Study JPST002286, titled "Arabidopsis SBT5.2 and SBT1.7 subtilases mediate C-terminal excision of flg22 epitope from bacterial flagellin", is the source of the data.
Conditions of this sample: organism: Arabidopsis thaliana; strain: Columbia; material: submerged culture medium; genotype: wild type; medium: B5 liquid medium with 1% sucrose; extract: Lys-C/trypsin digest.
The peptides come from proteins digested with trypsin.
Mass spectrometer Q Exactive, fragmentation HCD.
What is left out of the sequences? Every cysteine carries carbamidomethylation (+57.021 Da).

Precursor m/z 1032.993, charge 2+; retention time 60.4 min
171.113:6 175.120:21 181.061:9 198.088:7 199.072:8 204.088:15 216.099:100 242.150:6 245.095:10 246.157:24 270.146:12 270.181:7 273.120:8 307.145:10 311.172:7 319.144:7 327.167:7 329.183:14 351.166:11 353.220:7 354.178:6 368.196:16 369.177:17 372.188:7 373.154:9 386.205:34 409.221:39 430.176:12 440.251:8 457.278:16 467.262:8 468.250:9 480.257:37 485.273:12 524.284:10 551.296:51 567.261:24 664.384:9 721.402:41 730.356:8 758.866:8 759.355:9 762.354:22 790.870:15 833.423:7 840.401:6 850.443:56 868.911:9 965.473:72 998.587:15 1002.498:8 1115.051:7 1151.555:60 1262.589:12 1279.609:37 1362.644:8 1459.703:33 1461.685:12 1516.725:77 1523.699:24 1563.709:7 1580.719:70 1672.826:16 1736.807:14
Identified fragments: 171.113 = int IG, 175.120 = y1, 198.088 = b2-H2O, 199.072 = b2-NH3, 216.099 = b2, 242.150 = int QI, 245.095 = int PM(+15.99), 246.157 = y2, 270.181 = int IGV, 311.172 = b3-H2O, 329.183 = b3, 368.196 = b4-H2O, 369.177 = b4-NH3, 373.154 = int PM(+15.99)Q, 386.205 = b4, 409.221 = y3, 430.176 = int QWD, 457.278 = a5, 467.262 = b5-H2O, 468.250 = b5-NH3, 480.257 = y4, 485.273 = b5, 524.284 = b6-H2O, 551.296 = y5, 664.384 = y6, 721.402 = y7, 730.356 = y13-CH4SO++, 758.866 = y14-CH4SO++, 762.354 = y13++, 790.870 = y14++, 833.423 = y8-NH3, 840.401 = y15++, 850.443 = y8, 868.911 = y16++, 965.473 = y9, 1151.555 = y10, 1262.589 = y11-NH3, 1279.609 = y11, 1362.644 = y12-CH4SO, 1459.703 = y13-CH4SO, 1516.725 = y14-CH4SO, 1523.699 = y13, 1563.709 = y14-NH3, 1580.719 = y14, 1736.807 = y16
Top hit: SQIGVGPM(+15.99)QWDEGLAAYAR - 99%
Chemical formula: C90H137N25O29S | Protein: Pathogenesis-related protein 1 (PRB1, Q9ZNS4) | Precursor neutral mass: 2063.971 Da | Residues whose order the peaks leave open: S1-Q2, P7-M8